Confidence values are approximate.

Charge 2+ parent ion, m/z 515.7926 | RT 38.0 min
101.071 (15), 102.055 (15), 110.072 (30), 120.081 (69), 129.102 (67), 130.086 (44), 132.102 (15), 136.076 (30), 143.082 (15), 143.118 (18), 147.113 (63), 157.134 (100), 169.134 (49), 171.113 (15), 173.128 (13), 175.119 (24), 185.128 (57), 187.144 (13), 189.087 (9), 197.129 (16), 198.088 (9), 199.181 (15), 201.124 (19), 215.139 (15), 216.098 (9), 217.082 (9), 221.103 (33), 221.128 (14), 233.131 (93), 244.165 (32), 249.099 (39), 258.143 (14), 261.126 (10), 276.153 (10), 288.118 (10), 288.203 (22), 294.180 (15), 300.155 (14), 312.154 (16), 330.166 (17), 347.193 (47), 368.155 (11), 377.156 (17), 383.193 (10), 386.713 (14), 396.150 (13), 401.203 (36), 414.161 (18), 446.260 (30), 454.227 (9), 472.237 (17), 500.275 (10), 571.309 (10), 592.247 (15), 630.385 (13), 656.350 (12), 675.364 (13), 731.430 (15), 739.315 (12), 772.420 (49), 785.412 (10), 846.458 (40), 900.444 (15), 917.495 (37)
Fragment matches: 147.113 = y1 +K, 276.153 = y2 +E, 347.193 = y3 +A, 446.260 = y4 +V, 630.385 = y6 +LA, 731.430 = y7 +T, 846.458 = y8 +N[Deamidated], 917.495 = y9 +A, 185.128 = b2 +IA, 300.155 = b3 +N[Deamidated], 401.203 = b4 +T, 129.102 = y1-H2O, 130.086 = y1-NH3, 258.143 = y2-H2O, 330.166 = y3-NH3, 500.275 = y5-NH3, 383.193 = b4-H2O, 157.134 = a2, 288.118 = internal AN[Deamidated]T, 102.055 = imm. E
Best candidate: IAN[Deamidated]TLAVAEK [0.99]
Monoisotopic mass: 1029.5706 Da
Precursor error: +0.0 ppm
Intensity explained: 41%
Backbone bonds with an ion: 8 of 9
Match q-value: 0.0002
Observed mass: 1029.571 Da

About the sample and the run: The sample derives from Drosophila melanogaster. Proteolysis was carried out with trypsin. Measured on Q Exactive (HCD).